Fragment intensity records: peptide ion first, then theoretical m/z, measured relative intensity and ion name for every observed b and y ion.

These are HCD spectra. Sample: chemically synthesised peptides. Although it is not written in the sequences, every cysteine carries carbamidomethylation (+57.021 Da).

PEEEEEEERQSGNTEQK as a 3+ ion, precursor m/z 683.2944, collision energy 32
147.113 23 y1
227.103 72 b2
275.171 16 y2
356.145 18 b3
485.188 12 b4
588.784 21 y10++
614.230 10 b5
653.305 11 y11++
717.826 22 y12++
763.358 9 y7
782.348 32 y13++
822.835 10 b14++
846.869 46 y14++
911.390 99 y15++
975.912 100 y16++

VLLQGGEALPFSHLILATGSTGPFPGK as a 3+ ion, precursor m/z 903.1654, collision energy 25
147.113 3 y1
204.134 3 y2
213.160 68 b2
301.187 38 y3
326.244 29 b3
454.302 18 b4
511.324 9 b5
545.308 3 y5
568.345 4 b6
602.330 9 y6
675.364 7 b13++
697.388 9 b7
703.377 11 y7
731.906 18 b14++
768.425 12 b8
788.448 12 b15++
790.409 12 y8
844.990 14 b16++
847.431 25 y9
880.509 7 b17++
881.509 19 b9
913.994 60 y18++
948.479 27 y10
970.536 15 y19++
1006.054 20 y20++
1019.516 28 y11
1070.575 15 y21++
1099.086 26 y22++
1127.597 100 y23++
1132.600 31 y12
1191.626 38 y24++
1245.684 23 y13
1248.168 23 y25++

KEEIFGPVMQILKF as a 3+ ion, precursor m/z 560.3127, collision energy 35
166.086 37 y1
258.145 7 b2
260.678 1 y4++
294.181 71 y2
324.174 3 b5++
324.708 1 y5++
352.684 6 b6++
387.187 6 b3
390.228 7 y6++
401.211 10 b7++
407.265 29 y3
450.745 3 b8++
488.288 14 y8++
500.271 29 b4
516.265 3 b9++
516.799 1 y9++
520.349 20 y4
580.294 3 b10++
590.333 1 y10++
636.836 2 b11++
647.340 11 b5
648.408 18 y5
704.361 100 b6
779.448 28 y6
801.414 2 b7
878.517 8 y7
900.483 35 b8
975.570 3 y8
1031.523 6 b9
1159.582 7 b10
1272.666 2 b11

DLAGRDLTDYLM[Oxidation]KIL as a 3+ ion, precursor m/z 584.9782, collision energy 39
132.102 37 y1
187.144 1 y3++
229.118 100 b2
245.186 11 y2
257.143 2 b5++
300.155 7 b3
314.656 1 b6++
317.204 4 y5++
373.281 29 y3
398.736 1 y6++
421.722 2 b8++
479.235 1 b9++
513.278 17 b5
520.316 16 y4
560.767 1 b10++
620.828 2 y10++
628.305 27 b6
727.390 2 y12++
741.389 11 b7
762.908 1 y13++
796.464 2 y6
842.437 13 b8
911.491 1 y7
957.464 57 b9
1120.527 14 b10
1233.611 7 b11
1380.646 3 b12

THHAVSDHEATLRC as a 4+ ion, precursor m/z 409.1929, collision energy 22
179.048 7 y1
188.590 8 b3++
224.109 9 b4++
239.114 16 b2
273.643 19 b5++
275.144 7 y4++
295.804 31 b8+++
310.663 2 y5++
317.159 2 b6++
335.150 19 y2
338.818 100 b9+++
362.497 52 b10+++
363.498 1 y9+++
374.672 10 b7++
375.184 6 y6++
376.173 32 b3
396.179 8 b11+++
396.521 5 y10+++
420.200 6 y11+++
443.202 53 b8++
443.714 36 y7++
447.210 25 b4
448.234 26 y3
465.886 12 y12+++
485.908 7 b13+++
501.227 5 y8++
507.723 10 b9++
511.572 53 y13+++
543.242 7 b10++
544.743 94 y9++
546.278 2 b5
549.281 56 y4
593.765 3 b11++
594.277 22 y10++
620.318 53 y5
629.796 9 y11++
633.310 1 b6
698.325 2 y12++
748.337 9 b7
749.361 15 y6
886.420 1 y7

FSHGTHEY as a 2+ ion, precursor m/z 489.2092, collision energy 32
182.081 34 y1
235.108 14 b2
334.151 47 b6++
372.159 100 y6++
372.167 100 b3
398.672 22 b7++
415.675 52 y7++
429.188 5 b4
448.183 29 y3
530.236 12 b5
549.230 7 y4
606.252 51 y5
667.295 27 b6
743.311 29 y6
830.343 19 y7

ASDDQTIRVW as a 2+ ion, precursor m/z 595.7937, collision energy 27
159.076 31 b2
205.097 100 y1
274.103 4 b3
304.166 20 y2
389.130 16 b4
401.732 7 y6++
444.215 8 b8++
460.267 61 y3
516.759 16 y8++
517.189 5 b5
560.275 43 y9++
573.351 68 y4
618.237 6 b6
674.398 89 y5
802.457 52 y6
887.422 16 b8
917.484 21 y7
986.490 43 b9
1032.511 58 y8
1119.543 7 y9

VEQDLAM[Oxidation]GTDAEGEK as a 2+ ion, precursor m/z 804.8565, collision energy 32
147.113 13 y1
229.118 63 b2
276.155 5 y2
333.177 39 y3
357.177 38 b3
462.219 20 y4
472.204 39 b4
477.198 4 y9++
512.716 5 y10++
533.257 37 y5
569.258 3 y11++
585.288 10 b5
626.772 1 y12++
648.284 21 y6
656.325 7 b6
690.801 9 y13++
749.331 17 y7
755.322 2 y14++
803.360 2 b7
806.353 100 y8
953.388 71 y9
961.430 18 b9
1024.425 94 y10
1076.456 1 b10
1137.509 26 y11
1147.494 1 b11
1252.536 32 y12
1380.595 8 y13
1509.637 1 y14

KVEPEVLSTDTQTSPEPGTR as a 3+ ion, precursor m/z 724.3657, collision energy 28
175.119 4 y1
215.624 5 y4++
328.672 26 y6++
357.213 39 b3
372.188 9 y7++
422.712 1 y8++
430.241 48 y4
441.750 1 b8++
486.741 2 y9++
537.265 2 y10++
559.283 6 y5
583.309 4 b5
600.311 6 b11++
656.336 100 y6
682.377 11 b6
714.864 3 b13++
743.368 47 y7
745.360 6 y14++
758.380 3 b14++
795.461 10 b7
844.416 49 y8
871.428 2 b16++
882.493 4 b8
907.942 6 y17++
948.465 3 b18++
972.463 12 y18++
972.474 12 y9
1073.522 4 y10
1098.568 7 b10
1188.549 4 y11
1199.615 2 b11
1327.674 3 b12
1376.629 2 y13
1428.722 3 b13
1515.754 2 b14

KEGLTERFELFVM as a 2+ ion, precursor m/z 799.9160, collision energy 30
150.058 14 y1
249.127 22 y2
258.145 7 b2
315.166 2 b3
396.195 1 y3
428.250 3 b4
509.279 1 y4
529.298 1 b5
545.780 17 b9++
602.322 36 b10++
658.341 3 b6
675.856 100 b11++
725.390 72 b12++
814.442 3 b7
941.491 3 y7
1070.534 3 y8
1090.553 10 b9
1171.582 9 y9
1203.637 14 b10
1341.687 11 y11
1350.705 12 b11
1470.730 4 y12